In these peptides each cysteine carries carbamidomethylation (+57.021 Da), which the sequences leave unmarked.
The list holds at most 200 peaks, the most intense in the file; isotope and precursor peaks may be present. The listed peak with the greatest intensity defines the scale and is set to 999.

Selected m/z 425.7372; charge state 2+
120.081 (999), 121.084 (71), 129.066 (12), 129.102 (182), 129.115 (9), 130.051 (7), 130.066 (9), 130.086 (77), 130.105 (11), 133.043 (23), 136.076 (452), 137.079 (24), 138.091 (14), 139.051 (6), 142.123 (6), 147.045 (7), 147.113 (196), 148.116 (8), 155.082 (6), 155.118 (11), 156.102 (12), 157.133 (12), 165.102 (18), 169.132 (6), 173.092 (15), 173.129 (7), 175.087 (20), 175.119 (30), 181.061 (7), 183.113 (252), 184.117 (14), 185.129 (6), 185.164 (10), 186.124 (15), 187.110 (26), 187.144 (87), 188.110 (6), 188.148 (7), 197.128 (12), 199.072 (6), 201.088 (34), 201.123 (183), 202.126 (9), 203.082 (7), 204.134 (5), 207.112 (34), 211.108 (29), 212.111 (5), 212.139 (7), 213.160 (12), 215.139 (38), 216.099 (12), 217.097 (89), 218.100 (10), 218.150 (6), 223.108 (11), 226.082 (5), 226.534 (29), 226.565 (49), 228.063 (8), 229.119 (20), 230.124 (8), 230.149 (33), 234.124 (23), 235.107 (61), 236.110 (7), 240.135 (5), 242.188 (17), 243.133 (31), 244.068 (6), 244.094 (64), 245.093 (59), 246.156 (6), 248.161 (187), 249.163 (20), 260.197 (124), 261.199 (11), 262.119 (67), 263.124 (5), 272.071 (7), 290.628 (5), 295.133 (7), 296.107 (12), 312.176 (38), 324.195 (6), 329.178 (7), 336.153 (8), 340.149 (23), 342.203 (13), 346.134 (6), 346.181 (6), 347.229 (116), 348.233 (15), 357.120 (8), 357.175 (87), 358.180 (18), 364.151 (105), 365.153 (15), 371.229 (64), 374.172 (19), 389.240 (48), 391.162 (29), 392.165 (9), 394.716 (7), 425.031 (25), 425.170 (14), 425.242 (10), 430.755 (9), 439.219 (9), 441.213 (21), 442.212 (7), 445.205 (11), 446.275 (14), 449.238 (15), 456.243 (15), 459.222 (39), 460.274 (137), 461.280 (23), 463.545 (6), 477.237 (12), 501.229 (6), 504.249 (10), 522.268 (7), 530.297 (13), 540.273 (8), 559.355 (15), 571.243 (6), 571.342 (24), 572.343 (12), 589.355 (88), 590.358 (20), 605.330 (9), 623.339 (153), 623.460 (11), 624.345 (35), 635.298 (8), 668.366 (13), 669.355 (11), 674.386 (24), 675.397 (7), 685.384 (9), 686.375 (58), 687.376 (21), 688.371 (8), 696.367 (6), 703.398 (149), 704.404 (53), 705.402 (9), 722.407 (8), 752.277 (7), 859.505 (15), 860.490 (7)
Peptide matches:
- FNEIVTK | almost certain
Mass error: +0.3 ppm | Cleavages seen: 6 of 6 | Taxon: Fervidobacterium pennivorans | Neutral mass: 849.460 Da | Specificity: one end was not made by the enzyme | Order not shown by the fragments: none
Marked peaks: imm. F 120.081 | VT-18 internal 183.113 | y1 147.113 | y2 248.161 | VT internal 201.123 | y1-18 129.102 | y6 703.398 | y3 347.229 | y5 589.355 | NEI internal 357.175 | y1-17 130.086 | imm. F iso1 121.084 | b2 262.119 | NE internal 244.094 | b2-17 245.093 | y6-17 686.375 | y6 iso1 704.404 | EI-28 internal 215.139 | y2-18 230.149 | EI internal 243.133 | b3 391.162 | y5-18 571.342 | a2 234.124 | y6-17 iso1 687.376 | y5 iso1 590.358 | y2 iso1 249.163 | NEI internal iso1 358.180 | NEIV internal 456.243 | y3 iso1 348.233 | VT-18 internal iso1 184.117 | EIV internal 342.203 | y5-18 iso1 572.343 | NE-28 internal 216.099 | IV internal 213.160 | IV-28 internal 185.164 | b4 504.249 | VT internal iso1 202.126 | y6-18 685.384 | y6 iso2 705.402 | b3 iso1 392.165 | y1 iso1 148.116 | VT-28 internal 173.129 | NE-18 internal 226.082 | b2 iso1 263.124

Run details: Sample organism: Fervidobacterium pennivorans DSM 9078. The sample: strain: DSM 9078; genome: CP003260. The sample was digested using trypsin. Data were collected on Orbitrap Exploris 480.